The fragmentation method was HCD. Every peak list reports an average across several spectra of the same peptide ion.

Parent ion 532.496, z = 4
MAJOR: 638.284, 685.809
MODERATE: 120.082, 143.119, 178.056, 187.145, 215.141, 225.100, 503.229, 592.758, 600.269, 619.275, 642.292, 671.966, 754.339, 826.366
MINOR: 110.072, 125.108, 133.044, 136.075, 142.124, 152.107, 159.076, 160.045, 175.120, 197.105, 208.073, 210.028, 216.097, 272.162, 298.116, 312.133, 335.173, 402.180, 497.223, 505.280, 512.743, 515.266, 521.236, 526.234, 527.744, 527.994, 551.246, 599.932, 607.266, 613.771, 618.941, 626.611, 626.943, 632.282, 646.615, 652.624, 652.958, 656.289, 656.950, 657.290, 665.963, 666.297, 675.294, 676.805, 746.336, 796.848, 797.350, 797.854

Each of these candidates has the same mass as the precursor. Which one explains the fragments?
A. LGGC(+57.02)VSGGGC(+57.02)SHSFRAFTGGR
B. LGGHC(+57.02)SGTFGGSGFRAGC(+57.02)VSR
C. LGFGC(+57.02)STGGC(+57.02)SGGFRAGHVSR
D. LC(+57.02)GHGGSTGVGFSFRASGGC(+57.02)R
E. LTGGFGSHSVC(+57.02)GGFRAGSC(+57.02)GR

E, sequence LTGGFGSHSVC(+57.02)GGFRAGSC(+57.02)GR.

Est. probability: 0.99
Assigned peaks:
- 685.809: y13++
- 638.284: y19+++
- 671.966: y20+++
- 225.100: internal SH
- 120.082: imm(F)
- 642.292: y12++
- 592.758: y11++
- 187.145: a2+
- 826.366: y16++
- 619.275: y18+++
- 754.339: y14++
- 600.269: y17+++
- 215.141: b2+
- 503.229: y14+++
- 797.854: y15++
- 515.266: b6-H2O+
- 110.072: imm(H)
- 551.246: y16+++
- 133.044: imm(C(cam))
- 175.120: y1+
- 512.743: y10++
- 216.097: internal TGG
- 676.805: y13-H2O++
- 607.266: y6+
- 159.076: internal TG
- 197.105: internal SH-CO
- 312.133: internal SHS
- 272.162: b3+
- 527.994: p-H2O++++
- 746.336: y7-NH3+